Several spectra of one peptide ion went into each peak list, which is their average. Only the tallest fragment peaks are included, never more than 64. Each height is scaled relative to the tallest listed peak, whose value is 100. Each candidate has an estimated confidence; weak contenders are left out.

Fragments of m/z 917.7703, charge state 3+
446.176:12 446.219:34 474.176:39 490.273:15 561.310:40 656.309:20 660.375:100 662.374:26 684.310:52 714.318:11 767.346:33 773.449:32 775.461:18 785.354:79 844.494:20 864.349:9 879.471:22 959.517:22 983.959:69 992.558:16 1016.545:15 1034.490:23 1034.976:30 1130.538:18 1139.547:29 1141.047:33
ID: GTEDAPITPFTGDMSQSGDAIVAALMR
Assignment confidence: 0.90
Modified residues: none
Matched intensity: 73%
Bond coverage: 9 of 26
Peak identities: 446.176 is a5, 474.176 is b5, 490.273 is y4, 561.310 is y5, 656.309 is a7, 660.375 is y6, 684.310 is b7, 767.346 is b8-H2O, 785.354 is b8, 844.494 is y8, 959.517 is y9, 983.959 is y19^2, 1016.545 is y10, 1034.490 is y20^2, 1034.976 is y20^2 13C, 1139.547 is y22^2

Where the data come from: The material is from Zea mays. Spectra were acquired by CID fragmentation.